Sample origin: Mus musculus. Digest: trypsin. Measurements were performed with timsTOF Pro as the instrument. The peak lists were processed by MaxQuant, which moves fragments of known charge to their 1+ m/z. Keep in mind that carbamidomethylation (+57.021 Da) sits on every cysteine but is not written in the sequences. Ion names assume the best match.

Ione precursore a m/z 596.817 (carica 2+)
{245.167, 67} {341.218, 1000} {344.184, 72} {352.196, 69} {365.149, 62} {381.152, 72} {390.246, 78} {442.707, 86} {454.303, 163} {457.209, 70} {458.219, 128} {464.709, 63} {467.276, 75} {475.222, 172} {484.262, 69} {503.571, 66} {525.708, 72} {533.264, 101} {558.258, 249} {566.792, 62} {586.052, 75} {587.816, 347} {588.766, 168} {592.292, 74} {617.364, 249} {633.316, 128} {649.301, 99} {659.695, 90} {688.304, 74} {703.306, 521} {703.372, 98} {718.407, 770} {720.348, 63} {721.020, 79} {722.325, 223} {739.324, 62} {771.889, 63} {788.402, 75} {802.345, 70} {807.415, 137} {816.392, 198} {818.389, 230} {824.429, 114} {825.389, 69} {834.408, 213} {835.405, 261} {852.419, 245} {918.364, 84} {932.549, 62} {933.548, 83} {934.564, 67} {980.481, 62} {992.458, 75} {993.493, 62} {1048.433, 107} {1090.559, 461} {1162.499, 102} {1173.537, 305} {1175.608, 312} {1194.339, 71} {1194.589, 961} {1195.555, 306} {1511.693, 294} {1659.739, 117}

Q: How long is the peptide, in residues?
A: The peptide is 9 residues long.

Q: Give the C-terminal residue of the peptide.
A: Residue: lysine (K).

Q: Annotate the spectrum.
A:
341.218 y3
454.303 y4
617.364 y5
718.407 y6
932.549 y7
475.222 b3
739.324 b5
852.419 b6
457.209 b3-H2O
558.258 b4-H2O
834.408 b6-H2O
835.405 b6-NH3
587.816 prec-H2O++

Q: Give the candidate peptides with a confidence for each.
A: EMK[hydroxyisobutyryl]TYIPPK - good

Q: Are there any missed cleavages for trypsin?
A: None were missed.

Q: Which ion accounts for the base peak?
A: The peak at m/z 341.218 is y3: the last 3 residues (PPK), charge 1+.

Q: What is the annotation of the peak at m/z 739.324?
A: m/z: 739.324 | Ion: b5 | Description: the first 5 residues (EMKTY), charge 1+